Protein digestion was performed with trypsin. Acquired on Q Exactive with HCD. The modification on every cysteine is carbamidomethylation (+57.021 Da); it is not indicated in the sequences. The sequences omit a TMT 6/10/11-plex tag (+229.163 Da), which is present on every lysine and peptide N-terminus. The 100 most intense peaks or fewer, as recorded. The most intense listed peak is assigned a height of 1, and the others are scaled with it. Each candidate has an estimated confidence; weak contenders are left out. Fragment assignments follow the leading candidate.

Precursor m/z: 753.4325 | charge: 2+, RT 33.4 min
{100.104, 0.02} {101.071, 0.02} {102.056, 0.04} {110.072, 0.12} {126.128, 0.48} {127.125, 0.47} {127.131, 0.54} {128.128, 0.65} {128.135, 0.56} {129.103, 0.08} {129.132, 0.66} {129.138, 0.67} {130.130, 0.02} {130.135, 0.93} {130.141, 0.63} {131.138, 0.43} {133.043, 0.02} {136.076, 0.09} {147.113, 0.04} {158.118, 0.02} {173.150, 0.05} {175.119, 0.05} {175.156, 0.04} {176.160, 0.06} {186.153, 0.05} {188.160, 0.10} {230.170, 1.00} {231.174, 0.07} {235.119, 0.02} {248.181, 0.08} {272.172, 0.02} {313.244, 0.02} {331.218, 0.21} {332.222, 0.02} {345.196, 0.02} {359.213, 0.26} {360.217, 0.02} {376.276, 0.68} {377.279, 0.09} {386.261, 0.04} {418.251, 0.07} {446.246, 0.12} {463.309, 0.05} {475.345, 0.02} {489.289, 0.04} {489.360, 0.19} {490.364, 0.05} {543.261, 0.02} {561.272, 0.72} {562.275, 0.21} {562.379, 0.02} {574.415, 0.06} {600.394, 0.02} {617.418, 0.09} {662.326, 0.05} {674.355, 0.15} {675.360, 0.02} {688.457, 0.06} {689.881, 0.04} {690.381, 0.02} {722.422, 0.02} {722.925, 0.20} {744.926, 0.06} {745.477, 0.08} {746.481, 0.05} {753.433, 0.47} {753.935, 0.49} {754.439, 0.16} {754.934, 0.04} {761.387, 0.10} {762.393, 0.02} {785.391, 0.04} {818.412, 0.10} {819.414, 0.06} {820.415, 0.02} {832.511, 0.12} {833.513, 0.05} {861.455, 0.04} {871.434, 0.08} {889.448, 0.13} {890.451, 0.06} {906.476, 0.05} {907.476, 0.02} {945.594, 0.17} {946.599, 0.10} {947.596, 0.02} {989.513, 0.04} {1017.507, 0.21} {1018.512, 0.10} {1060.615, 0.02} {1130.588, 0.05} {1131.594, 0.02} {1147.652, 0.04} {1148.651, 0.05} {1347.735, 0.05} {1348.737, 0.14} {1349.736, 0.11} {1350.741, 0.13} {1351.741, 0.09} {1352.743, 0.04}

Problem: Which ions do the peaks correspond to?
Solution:
tag ion: 230.17
reporter: 130.14
b3: 561.27
y1: 376.28
reporter: 129.14
reporter: 129.13
reporter: 128.13
reporter: 130.14
reporter: 128.14
reporter: 127.13
prec++ 13C: 753.94
reporter: 126.13
reporter: 127.13
prec++: 753.43
reporter: 131.14
b1: 359.21
b3 13C: 562.28
a1: 331.22
b8: 1017.51
y2: 489.36
y7: 945.59
prec++ 13C2: 754.44
b4: 674.36
b7: 889.45
b2: 446.25
y6: 832.51
b5: 761.39
b6: 818.41
b8 13C: 1018.51
y7 13C: 946.60
y1 13C: 377.28
y3: 617.42
y5: 745.48
b7-H2O: 871.43
tag ion 13C: 231.17
a2: 418.25
b6 13C: 819.41
y4: 688.46
b7 13C: 890.45
prec-NH3++: 744.93
b9: 1130.59
y2 13C: 490.36
y5 13C: 746.48
y6 13C: 833.51
y9 13C: 1148.65
prec++ 13C3: 754.93
a8: 989.51
y9: 1147.65
a7: 861.46
imm(E): 102.06
b4 13C: 675.36
b1 13C: 360.22
b9 13C: 1131.59
reporter: 130.13
y8: 1060.62
b3-H2O: 543.26
b6 13C2: 820.42
y7 13C2: 947.60
b5 13C: 762.39
y3-NH3: 600.39
imm(Q): 101.07
a1 13C: 332.22

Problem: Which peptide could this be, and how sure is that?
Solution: ESDLSGAQIK (prob. 99%)

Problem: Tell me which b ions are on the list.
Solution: b1, b2, b3, b4, b5, b6, b7, b8 and b9.